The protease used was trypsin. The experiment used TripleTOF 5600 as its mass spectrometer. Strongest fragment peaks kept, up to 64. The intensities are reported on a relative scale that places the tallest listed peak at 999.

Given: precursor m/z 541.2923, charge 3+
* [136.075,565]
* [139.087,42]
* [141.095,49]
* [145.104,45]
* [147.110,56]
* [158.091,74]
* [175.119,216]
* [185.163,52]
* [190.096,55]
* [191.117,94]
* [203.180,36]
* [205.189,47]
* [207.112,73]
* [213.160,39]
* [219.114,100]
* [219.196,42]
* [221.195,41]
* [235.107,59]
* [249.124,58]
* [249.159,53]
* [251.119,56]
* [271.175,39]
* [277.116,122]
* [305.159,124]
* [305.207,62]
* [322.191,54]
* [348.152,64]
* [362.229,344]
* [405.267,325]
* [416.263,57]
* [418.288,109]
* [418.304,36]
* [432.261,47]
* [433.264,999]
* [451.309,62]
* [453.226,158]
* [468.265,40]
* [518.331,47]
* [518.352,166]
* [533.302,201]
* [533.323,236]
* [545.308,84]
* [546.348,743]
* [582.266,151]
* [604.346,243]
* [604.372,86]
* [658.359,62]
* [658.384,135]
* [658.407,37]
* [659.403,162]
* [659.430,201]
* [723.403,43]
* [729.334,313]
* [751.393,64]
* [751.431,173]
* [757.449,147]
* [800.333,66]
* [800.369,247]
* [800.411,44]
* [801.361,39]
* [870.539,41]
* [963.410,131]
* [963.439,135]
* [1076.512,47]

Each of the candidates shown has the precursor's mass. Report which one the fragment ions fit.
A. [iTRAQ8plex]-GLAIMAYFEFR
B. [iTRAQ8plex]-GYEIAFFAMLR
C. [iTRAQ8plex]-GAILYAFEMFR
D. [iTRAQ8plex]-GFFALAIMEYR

Option C. Tally of matched b and y ions: 7 for A, 2 for B, 12 for C and 2 for D.

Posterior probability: 0.99
Matched peaks: 136.075 = immonium Y; 158.091 = y1-NH3; 175.119 = y1; 207.112 = int(YA-CO); 235.107 = int(YA); 249.124 = int(FE-CO); 277.116 = int(FE); 305.159 = y2-NH3; 322.191 = y2; 348.152 = int(AFE); 362.229 = b1; 405.267 = a2; 433.264 = b2; 453.226 = y3; 518.352 = a3; 546.348 = b3; 582.266 = y4; 659.430 = b4; 729.334 = y5; 800.369 = y6; 963.439 = y7; 1076.512 = y8